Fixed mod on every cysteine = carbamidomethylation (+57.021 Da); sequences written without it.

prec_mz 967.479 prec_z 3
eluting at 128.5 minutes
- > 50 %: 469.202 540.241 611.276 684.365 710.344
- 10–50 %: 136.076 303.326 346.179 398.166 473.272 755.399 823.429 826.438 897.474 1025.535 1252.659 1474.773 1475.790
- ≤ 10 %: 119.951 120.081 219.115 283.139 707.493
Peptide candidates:
#1 (+26.02)-AANDAAAVISVGTCSSFGGIQAAAPNPTGAK 0.40
Neutral mass: 2899.415 Da
Peak assignments: 473.272 [y5], 684.365 [y7], 755.399 [y8], 826.438 [y9], 897.474 [y10], 1025.535 [y11], 1252.659 [y14], 283.139 [b3], 398.166 [b4], 469.202 [b5], 540.241 [b6], 611.276 [b7], 710.344 [b8], 823.429 [b9], 120.081 [immonium F]

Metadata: The sample analysed here came from Nautilia sp. PV-1. Recorded for this sample: strain: PV-1; material: cells; genome: NZ_CP026530. Protein cleavage by trypsin. Mass spectrometer used: Q Exactive HF.